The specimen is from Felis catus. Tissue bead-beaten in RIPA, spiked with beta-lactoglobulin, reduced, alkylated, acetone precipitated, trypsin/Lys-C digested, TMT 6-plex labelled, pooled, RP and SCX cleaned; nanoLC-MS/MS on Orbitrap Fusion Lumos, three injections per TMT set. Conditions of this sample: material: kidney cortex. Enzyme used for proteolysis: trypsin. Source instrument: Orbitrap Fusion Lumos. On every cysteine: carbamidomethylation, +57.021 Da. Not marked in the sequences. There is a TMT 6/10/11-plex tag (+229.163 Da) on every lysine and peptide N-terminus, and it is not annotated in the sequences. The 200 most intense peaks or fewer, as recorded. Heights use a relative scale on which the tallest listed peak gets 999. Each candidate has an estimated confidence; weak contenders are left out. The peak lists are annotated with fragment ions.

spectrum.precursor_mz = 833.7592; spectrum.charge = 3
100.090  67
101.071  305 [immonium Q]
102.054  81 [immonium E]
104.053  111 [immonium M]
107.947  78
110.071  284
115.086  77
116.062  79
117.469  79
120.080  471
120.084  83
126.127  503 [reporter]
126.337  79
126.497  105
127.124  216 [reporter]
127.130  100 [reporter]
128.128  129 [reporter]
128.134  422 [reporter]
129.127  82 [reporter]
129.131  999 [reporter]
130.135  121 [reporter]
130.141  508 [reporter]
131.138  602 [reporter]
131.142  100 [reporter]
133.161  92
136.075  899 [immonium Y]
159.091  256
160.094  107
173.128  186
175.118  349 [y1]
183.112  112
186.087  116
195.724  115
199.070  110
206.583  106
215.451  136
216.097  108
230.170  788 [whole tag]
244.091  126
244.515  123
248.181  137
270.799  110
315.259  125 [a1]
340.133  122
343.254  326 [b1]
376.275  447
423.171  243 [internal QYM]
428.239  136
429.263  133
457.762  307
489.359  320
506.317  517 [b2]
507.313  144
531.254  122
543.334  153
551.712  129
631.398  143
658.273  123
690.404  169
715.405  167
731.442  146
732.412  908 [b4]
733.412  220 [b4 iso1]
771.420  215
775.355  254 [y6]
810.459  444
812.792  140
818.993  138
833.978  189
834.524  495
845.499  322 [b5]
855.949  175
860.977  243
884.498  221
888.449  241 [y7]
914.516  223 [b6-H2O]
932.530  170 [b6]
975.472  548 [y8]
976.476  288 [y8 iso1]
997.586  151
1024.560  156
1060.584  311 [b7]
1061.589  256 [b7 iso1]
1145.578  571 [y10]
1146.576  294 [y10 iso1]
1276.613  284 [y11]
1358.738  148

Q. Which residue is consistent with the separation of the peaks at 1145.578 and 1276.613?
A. The residue matching the gap of 131.035 is methionine (M), residue mass 131.040.

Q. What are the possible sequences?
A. LYPELSQYMGLSLNEEEVR
Estimated confidence: 0.99

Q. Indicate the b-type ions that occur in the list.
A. b1, b2, b4, b5, b6 and b7.

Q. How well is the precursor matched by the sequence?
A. The deviation from the calculated m/z of 833.7595 is -0.3 ppm.

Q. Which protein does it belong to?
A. PDZ domain-containing protein (SDCBP, A0ABI7WBG1), residues 54 to 72.

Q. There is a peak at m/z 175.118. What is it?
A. At m/z 175.118: y1, corresponding to the last residue (R), charge 1+.